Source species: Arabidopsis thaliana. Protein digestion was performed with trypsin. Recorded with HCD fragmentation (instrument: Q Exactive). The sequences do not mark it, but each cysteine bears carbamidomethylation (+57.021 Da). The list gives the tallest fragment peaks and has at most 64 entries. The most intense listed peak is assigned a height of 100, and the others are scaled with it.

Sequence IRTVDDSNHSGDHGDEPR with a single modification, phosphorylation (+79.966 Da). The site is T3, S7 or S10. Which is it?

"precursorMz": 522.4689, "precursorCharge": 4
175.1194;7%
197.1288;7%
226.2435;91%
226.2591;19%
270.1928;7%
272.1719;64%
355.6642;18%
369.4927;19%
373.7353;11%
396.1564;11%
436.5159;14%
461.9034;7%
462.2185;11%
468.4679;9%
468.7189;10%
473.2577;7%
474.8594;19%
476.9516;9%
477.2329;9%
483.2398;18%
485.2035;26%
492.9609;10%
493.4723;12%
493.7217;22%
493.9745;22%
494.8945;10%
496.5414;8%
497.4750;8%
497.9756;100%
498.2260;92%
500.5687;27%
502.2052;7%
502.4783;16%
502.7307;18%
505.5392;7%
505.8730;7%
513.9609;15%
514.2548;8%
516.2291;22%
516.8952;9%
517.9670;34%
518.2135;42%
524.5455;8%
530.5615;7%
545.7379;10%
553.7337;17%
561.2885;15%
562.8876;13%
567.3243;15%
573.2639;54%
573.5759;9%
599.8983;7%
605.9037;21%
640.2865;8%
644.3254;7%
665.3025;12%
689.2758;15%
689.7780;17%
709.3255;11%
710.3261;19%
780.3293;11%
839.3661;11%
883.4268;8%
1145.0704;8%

The residue carrying it is T3: IRT[Phospho]VDDSNHSGDHGDEPR. Looking at y12^3+ at 436.5159, y13^3+ at 474.8594 and b5 at 665.3025, the match is with T3, not with S7. Agreement with y10^3+ at 369.4927, y13^3+ at 474.8594 and y9^2+ at 485.2035 is found for T3 but not for S10.

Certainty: high
Fragment matches: 497.9756 [p-H3PO4^4+]; 498.2260 [y4-H2O]; 272.1719 [y2]; 573.2639 [y5]; 518.2135 [p-NH3^4+]; 517.9670 [p-H2O^4+]; 485.2035 [y9^2+]; 605.9037 [b16^3+]; 369.4927 [y10^3+]; 474.8594 [y13^3+]; 710.3261 [y6]; 355.6642 [y6^2+]; 553.7337 [y10^2+]; 689.7780 [b12^2+ isotope]; 567.3243 [b5-H3PO4]; 689.2758 [b12^2+]; 436.5159 [y12^3+]; 562.8876 [b15^3+]; 665.3025 [b5]; 780.3293 [b6]; 640.2865 [b12-H3PO4^2+]; 524.5455 [b14^3+]; 883.4268 [b8-H3PO4]; 505.8730 [b13^3+ isotope]; 505.5392 [b13^3+]; 175.1194 [y1]; 270.1928 [b2]